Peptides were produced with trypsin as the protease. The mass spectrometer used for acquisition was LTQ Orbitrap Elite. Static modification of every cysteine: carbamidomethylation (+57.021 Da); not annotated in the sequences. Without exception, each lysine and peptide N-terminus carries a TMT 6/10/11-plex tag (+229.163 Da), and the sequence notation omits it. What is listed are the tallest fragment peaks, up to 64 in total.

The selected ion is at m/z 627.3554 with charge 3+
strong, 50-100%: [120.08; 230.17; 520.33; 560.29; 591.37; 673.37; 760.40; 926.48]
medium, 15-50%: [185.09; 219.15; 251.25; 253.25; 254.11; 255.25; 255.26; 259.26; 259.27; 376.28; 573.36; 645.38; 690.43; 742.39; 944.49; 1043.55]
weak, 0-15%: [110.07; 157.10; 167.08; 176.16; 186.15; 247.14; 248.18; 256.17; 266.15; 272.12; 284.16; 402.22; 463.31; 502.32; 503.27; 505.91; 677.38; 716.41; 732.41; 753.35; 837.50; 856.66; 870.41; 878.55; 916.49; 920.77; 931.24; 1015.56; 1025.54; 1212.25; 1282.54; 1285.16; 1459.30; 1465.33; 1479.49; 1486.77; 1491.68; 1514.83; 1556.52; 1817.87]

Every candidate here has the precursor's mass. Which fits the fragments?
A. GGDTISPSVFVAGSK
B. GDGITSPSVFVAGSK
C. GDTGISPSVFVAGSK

Answer: C, GDTGISPSVFVAGSK. Matched b and y fragment ions: 11 for A, 11 for B and 13 for C.

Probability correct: 99%
Peak assignments:
- y1, 376.28
- y2, 463.31
- y3, 520.33
- y4, 591.37
- y5, 690.43
- y6, 837.50
- b2, 402.22
- b3, 503.27
- b4, 560.29
- b5, 673.37
- b6, 760.40
- b8, 944.49
- b9, 1043.55
- y3-H2O, 502.32
- y4-H2O, 573.36
- b6-H2O, 742.39
- b8-H2O, 926.48
- b9-H2O, 1025.54
- b14-H2O, 1486.77
- a5, 645.38
- a6, 732.41
- a8, 916.49
- a9, 1015.56
- internal-SP-CO, 157.10
- internal-SP-H2O, 167.08
- internal-SP, 185.09
- internal-VF-CO, 219.15
- internal-VF, 247.14
- internal-SPS-H2O, 254.11
- internal-PSV-H2O, 266.15
- internal-SPS, 272.12
- internal-PSV, 284.16
- imm F, 120.08
- tag ion, 230.17